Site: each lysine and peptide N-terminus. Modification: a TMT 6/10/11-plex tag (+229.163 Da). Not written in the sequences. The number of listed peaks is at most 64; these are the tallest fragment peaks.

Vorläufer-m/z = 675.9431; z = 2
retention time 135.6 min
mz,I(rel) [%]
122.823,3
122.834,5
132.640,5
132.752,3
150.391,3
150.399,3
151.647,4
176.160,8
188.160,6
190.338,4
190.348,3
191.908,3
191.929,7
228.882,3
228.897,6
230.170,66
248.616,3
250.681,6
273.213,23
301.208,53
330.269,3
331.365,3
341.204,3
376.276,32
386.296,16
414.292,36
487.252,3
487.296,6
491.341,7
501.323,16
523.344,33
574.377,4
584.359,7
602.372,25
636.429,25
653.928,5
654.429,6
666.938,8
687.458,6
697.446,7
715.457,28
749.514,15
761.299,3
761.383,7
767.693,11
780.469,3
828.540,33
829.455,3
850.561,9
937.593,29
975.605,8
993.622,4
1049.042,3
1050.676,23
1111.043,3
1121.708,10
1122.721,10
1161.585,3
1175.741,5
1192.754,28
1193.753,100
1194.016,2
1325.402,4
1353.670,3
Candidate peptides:
#1 AISTLLFK [very strong, 99%]
Modified residues: only the fixed ones
Calculated mass: 1349.8688 Da
Precursor mass error: +2.1 ppm
Explained intensity: 62%
Cleavages seen: 7 of 7
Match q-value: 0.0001
Source protein: Phosphoribosylaminoimidazole-succinocarboxamide synthase (purC, A0A0D6UCX2)
Position in protein: 53-60
Protein's organism: Lacticaseibacillus rhamnosus
Residues the ladder does not order: none
Annotation: 230.17 intact tag, 273.21 a1, 301.21 b1, 376.28 y1, 386.30 a2, 414.29 b2, 501.32 b3, 523.34 y2, 574.38 a4, 584.36 b4-H2O, 602.37 b4, 636.43 y3, 666.94 prec-H2O 2+, 687.46 a5, 697.45 b5-H2O, 715.46 b5, 749.51 y4, 828.54 b6, 850.56 y5, 937.59 y6, 975.61 b7, 1050.68 y7

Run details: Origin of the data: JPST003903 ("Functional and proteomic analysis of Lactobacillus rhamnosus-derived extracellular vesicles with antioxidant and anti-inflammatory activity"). The specimen is from Lacticaseibacillus rhamnosus. Conditions of this sample: strain: BS-Pro-8 (KCTC 15876BP); material: bacterial vesicles (extracellular vesicles and cell-derived vesicles, pooled); method: TMT 6-plex, nano-LC C18, Orbitrap Exploris 480; tmt channels: extracellular vesicles and cell-derived vesicles. The peptides result from digestion with trypsin. MS2 fragmentation method: HCD.